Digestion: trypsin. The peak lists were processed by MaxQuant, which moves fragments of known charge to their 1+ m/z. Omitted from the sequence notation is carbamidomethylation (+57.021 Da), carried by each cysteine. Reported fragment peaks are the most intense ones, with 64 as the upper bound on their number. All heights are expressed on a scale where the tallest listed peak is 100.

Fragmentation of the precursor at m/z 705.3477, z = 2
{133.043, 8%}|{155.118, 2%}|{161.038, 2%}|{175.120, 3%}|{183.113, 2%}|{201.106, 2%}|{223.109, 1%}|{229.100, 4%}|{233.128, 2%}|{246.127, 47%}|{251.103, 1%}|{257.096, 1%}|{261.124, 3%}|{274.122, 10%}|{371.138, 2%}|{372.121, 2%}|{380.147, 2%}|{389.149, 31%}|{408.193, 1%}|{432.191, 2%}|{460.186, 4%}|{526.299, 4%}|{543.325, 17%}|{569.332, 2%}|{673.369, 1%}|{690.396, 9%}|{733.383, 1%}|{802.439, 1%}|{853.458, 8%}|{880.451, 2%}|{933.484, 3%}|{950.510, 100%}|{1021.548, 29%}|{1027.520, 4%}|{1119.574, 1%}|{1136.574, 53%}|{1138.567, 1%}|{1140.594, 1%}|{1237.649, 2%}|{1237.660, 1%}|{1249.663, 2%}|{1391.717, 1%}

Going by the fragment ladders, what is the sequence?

Neutral mass 1408.681 Da (precursor m/z 705.3477, 2+).

y series, C-terminal end first, starting from the mass of water plus a proton (19.018):
y1 175.120: +156.102 = R
y? 543.325: +368.205 = an open gap
y? 690.396: +147.071 = F
y? 853.458: +163.062 = Y
y? 950.510: +97.052 = P
y? 1021.548: +71.038 = A
y? 1136.574: +115.026 = D
y? 1249.663: +113.089 = L/I
Subtracting the last y ion from MH+: 160.03 = C(+57.02)

b series, read from the N-terminus, starting from a proton (1.007):
b2 274.122: +273.115 = a gap (could be C(+57.02) + L/I, or S + W, in either order)
b3 389.149: +115.027 = D
b4 460.186: +71.037 = A

Putting the steps together: CLDAPYF[gap 368.205]R. This is not a full sequence. L = Leu or Ile.

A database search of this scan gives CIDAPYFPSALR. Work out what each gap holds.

368.205 Da is PSAL, whose residues add up to 368.206.
The peptide's calculated mass is 1408.681 Da.

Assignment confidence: secure
Ions assigned: a(1)+ at 133.043; y(1)+ at 175.120; internal PY-CO at 233.128; a(2)+ at 246.127; internal PY at 261.124; b(2)+ at 274.122; b(3)-H2O+ at 371.138; b(3)+ at 389.149; internal PYF at 408.193; a(4)+ at 432.191; b(4)+ at 460.186; y(5)-NH3+ at 526.299; y(5)+ at 543.325; y(6)-NH3+ at 673.369; y(6)+ at 690.396; y(7)+ at 853.458; y(8)-NH3+ at 933.484; y(8)+ at 950.510; y(9)+ at 1021.548; y(10)+ at 1136.574; y(11)+ at 1249.663